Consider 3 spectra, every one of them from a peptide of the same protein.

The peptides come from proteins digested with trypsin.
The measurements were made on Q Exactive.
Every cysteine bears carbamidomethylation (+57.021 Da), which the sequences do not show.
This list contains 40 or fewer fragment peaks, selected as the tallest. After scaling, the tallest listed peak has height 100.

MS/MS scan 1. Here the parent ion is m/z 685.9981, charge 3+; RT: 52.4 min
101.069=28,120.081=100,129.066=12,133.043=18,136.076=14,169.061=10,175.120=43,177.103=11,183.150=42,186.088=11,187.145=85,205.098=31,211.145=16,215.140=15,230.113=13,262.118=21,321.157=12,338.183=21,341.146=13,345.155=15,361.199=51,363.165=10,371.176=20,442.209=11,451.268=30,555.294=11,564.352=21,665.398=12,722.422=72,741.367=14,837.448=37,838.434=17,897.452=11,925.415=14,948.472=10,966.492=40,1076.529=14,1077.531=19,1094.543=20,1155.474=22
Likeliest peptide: FGGTPICTQQEDGTLLYR
Probability: 0.99
Other contenders: -
Labelled peaks: Imm-F at 120.081 | Imm-C(cam) at 133.043 | Imm-Y at 136.076 | y1 at 175.120 | a2 at 177.103 | int. PI-CO at 183.150 | int. TL-CO at 187.145 | b2 at 205.098 | int. PI at 211.145 | int. TL at 215.140 | int. TQ at 230.113 | b3 at 262.118 | y2-NH3 at 321.157 | y2 at 338.183 | b4-H2O at 345.155 | b4 at 363.165 | int. PIC at 371.176 | b5-H2O at 442.209 | y3 at 451.268 | b6-H2O at 555.294 | y4 at 564.352 | y5 at 665.398 | y6 at 722.422 | y7 at 837.448 | y8-H2O at 948.472 | y8 at 966.492 | y9-H2O at 1076.529 | y9-NH3 at 1077.531 | y9 at 1094.543

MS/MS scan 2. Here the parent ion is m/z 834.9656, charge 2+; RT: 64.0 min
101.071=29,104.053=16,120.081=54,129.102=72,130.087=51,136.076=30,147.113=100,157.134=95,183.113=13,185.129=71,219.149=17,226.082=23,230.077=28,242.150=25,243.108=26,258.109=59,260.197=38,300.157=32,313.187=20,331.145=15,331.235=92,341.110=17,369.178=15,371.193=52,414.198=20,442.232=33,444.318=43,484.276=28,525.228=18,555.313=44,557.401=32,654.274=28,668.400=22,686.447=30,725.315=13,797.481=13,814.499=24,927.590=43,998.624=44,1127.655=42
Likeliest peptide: LADNQEALQELIAIK
Probability: 0.99
Other contenders: -
Labelled peaks: Imm-Q at 101.071 | y1-H2O at 129.102 | y1-NH3 at 130.087 | y1 at 147.113 | a2 at 157.134 | b2 at 185.129 | int. DN at 230.077 | int. LQ at 242.150 | int. NQ at 243.108 | int. QE at 258.109 | y2 at 260.197 | b3 at 300.157 | int. ALQ at 313.187 | y3 at 331.235 | int. LQE at 371.193 | b4 at 414.198 | int. QEAL at 442.232 | y4 at 444.318 | int. LQEL at 484.276 | b5-NH3 at 525.228 | y5 at 557.401 | b6-NH3 at 654.274 | y6 at 686.447 | b7-NH3 at 725.315 | y7-NH3 at 797.481 | y7 at 814.499 | y8 at 927.590 | y9 at 998.624

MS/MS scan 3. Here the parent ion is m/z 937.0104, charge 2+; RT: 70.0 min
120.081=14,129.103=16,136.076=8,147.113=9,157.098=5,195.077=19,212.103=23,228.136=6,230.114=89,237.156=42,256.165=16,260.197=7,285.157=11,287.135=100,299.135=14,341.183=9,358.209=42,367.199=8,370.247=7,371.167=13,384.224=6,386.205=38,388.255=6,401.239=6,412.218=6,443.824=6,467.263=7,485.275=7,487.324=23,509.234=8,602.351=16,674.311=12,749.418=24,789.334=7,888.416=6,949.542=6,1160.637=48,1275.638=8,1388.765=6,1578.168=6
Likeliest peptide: TQGVVIDPNSIFDVQIK
Probability: 0.99
Other contenders: -
Labelled peaks: Imm-F at 120.081 | y1-H2O at 129.103 | y1 at 147.113 | int. GV at 157.098 | b2-H2O at 212.103 | int. VQ at 228.136 | b2 at 230.114 | int. GVV at 256.165 | y2 at 260.197 | int. QGV at 285.157 | b3 at 287.135 | int. PNS at 299.135 | a4 at 358.209 | y3-H2O at 370.247 | int. QGVV at 384.224 | b4 at 386.205 | y3 at 388.255 | int. PNSI at 412.218 | b5-H2O at 467.263 | b5 at 485.275 | y4 at 487.324 | y5 at 602.351 | int. PNSIFD at 674.311 | y6 at 749.418 | y8 at 949.542 | y10 at 1160.637 | y12 at 1388.765

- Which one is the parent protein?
  Alpha-1,4 glucan phosphorylase (HMPREF9195_00355, A0AA87NN68, Treponema medium).

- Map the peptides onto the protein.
  FGGTPICTQQEDGTLLYR (183-200), LADNQEALQELIAIK (500-514), TQGVVIDPNSIFDVQIK (528-544).

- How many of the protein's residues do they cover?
  6% of the protein: 50 of 816 residues.